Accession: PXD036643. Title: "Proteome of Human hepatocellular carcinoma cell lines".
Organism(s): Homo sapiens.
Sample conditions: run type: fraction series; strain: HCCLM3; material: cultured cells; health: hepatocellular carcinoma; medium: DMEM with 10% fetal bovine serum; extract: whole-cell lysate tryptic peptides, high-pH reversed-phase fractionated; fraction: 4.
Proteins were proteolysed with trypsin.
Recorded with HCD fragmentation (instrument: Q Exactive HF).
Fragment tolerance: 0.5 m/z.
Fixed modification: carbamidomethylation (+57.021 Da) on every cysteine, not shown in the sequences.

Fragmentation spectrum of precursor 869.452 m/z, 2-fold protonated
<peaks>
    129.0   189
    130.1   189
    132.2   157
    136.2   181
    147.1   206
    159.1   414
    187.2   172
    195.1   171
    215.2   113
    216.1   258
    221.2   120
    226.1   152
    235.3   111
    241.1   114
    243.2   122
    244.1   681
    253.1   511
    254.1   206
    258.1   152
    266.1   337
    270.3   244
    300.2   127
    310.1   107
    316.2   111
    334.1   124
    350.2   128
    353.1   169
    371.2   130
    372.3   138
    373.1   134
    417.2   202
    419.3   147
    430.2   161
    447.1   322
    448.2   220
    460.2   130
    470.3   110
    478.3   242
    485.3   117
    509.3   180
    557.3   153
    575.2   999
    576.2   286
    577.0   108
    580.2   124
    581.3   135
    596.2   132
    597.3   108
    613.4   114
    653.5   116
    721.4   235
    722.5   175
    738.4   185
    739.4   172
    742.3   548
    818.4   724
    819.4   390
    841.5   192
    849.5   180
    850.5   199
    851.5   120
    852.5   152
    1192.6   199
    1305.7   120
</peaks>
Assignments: y1+ 147.1; y3+ 372.3; y4+ 509.3; y6+ 721.4; y7+ 818.4; b3+ 373.1; y1-H2O+ 129.0; y1-NH3+ 130.1; b5-H2O+ 575.2; a2+ 216.1; b2-H2O+ or y2-H2O+ 226.1; y2+ or b2+ 244.1; Imm-Y 136.2; Imm-W 159.1; b5-H2O+ M+1 576.2; y7+ M+1 819.4
ID: GWEYGITIPPDHKPK, probability 98%
PTMs: none
Chemical formula: C82H120N20O22
Theoretical neutral mass: 1736.8886 Da
Cleavages seen: 6 of 14
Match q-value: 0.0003
Protein match: Myoferlin (MYOF, Q9NZM1)